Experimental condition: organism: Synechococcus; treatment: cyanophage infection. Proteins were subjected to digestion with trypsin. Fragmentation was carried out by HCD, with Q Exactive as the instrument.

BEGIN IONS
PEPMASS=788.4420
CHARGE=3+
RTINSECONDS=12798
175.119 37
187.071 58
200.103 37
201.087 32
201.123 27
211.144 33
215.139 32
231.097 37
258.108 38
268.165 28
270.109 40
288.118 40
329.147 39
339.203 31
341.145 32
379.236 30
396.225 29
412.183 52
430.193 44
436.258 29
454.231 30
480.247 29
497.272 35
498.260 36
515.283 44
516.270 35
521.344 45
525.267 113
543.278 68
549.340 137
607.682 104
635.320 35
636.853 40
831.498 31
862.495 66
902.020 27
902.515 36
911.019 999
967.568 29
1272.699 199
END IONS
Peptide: AAGETLPPLAGIPLAIKDNLC[+57.0215]TK
Probability: 90%
Also possible: none
Precursor error: +4.7 ppm
Intensity explained: 82%
Precursor neutral mass: 2362.304 Da
Residues the ladder does not order: A1-G3, P8-I12, P13-D18, N19-K23
Assignments:
ion	m/z
int(GE)	187.071
b3	200.103
int(LP)	211.144
int(TL)	215.139
int(ET)	231.097
int(AGE)	258.108
int(GIP)	268.165
int(GET-18)	270.109
int(GET)	288.118
b4	329.147
int(PLAG)	339.203
int(PPLA)	379.236
b5-18	412.183
b5	430.193
int(PPLAG)	436.258
a6	515.283
b6-18	525.267
b6	543.278
int(PPLAGI)	549.340
y5	635.320
y11^2	636.853
y16^2	862.495
y17-18^2	902.020
y17-17^2	902.515
y17^2	911.019
y18^2	967.568
y11	1272.699